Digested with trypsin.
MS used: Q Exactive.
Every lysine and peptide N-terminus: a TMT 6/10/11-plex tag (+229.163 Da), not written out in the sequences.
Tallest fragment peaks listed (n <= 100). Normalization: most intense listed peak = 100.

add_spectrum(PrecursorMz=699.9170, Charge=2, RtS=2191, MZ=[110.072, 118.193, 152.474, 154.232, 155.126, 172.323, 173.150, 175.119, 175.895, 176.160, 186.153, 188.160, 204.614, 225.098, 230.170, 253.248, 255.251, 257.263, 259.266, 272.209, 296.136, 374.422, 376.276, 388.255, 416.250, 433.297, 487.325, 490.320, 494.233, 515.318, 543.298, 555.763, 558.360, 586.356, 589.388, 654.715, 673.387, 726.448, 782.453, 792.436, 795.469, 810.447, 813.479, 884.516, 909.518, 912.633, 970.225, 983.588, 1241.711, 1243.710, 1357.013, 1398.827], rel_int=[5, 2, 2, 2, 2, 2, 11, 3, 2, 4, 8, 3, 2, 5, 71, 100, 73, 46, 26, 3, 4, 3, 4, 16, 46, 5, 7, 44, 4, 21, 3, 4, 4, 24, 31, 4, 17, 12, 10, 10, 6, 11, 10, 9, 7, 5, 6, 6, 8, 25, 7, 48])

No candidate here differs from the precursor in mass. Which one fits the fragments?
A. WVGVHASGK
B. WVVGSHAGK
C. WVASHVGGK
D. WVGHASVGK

Candidate C, WVASHVGGK. The b and y ion matches total 6 for A, 6 for B, 14 for C and 6 for D.

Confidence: firm
Labelled peaks: 230.170 (cleaved tag), 1398.827 (p), 416.250 (b1), 490.320 (y3), 589.388 (y4), 586.356 (b3), 515.318 (b2), 673.387 (b4), 388.255 (a1), 726.448 (y5), 810.447 (b5), 782.453 (a5), 813.479 (y6), 792.436 (b5-H2O), 884.516 (y7), 909.518 (b6), 487.325 (a2), 983.588 (y8), 795.469 (y6-H2O), 433.297 (y2), 110.072 (immonium H), 558.360 (a3), 376.276 (y1), 296.136 (internal-ASH)